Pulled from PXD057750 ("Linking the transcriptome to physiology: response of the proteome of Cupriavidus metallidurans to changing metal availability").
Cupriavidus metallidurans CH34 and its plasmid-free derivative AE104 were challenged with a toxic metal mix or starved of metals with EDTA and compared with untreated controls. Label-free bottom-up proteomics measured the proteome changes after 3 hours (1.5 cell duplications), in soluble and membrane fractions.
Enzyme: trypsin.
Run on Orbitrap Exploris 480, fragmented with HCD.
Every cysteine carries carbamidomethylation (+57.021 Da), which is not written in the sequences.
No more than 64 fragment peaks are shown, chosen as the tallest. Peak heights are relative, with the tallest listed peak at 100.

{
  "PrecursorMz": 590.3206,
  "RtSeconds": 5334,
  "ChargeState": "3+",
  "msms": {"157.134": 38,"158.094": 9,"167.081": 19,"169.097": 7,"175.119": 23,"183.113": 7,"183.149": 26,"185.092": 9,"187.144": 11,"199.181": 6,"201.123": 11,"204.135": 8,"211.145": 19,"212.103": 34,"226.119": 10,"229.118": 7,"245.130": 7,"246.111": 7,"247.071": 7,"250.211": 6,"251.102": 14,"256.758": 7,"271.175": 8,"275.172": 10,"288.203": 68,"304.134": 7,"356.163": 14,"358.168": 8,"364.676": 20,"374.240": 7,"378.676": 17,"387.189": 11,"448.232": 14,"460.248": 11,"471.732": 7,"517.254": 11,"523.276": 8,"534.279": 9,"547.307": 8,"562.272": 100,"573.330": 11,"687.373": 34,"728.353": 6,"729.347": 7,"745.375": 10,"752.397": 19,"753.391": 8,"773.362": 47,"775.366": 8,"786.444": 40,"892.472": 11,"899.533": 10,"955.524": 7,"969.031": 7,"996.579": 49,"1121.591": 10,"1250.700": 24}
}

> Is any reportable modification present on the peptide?
Modifications to report: none.

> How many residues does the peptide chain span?
Peptide length = 16 residues.

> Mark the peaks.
[(175.119, "y1"), (288.203, "y2"), (460.248, "y4"), (573.330, "y5"), (687.373, "y6"), (786.444, "y7"), (899.533, "y8"), (996.579, "y9"), (448.232, "b4"), (562.272, "b5"), (773.362, "b7"), (387.189, "b7²⁺"), (158.094, "y1-NH3"), (271.175, "y2-NH3"), (547.307, "y10-NH3²⁺"), (378.676, "b7-NH3²⁺"), (534.279, "a5"), (745.375, "a7"), (183.149, "int. PL-CO"), (201.123, "int. DL-CO"), (211.145, "int. PL"), (212.103, "int. NP"), (229.118, "int. DL")]

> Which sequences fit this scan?
1. RYAGNPNPLVNLGDLR (0.99)

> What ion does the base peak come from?
The signal at m/z 562.272 is annotated b5: the first 5 residues (RYAGN), charge 1+.

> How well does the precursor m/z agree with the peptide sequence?
With a calculated m/z of 590.3199, the error comes to +1.1 ppm.

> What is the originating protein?
Two component transcriptional regulator, winged helix family ygiX (Rmet_5392, Q1LC75), residues 118 to 133.

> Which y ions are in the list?
y1, y2, y4, y5, y6, y7, y8 and y9.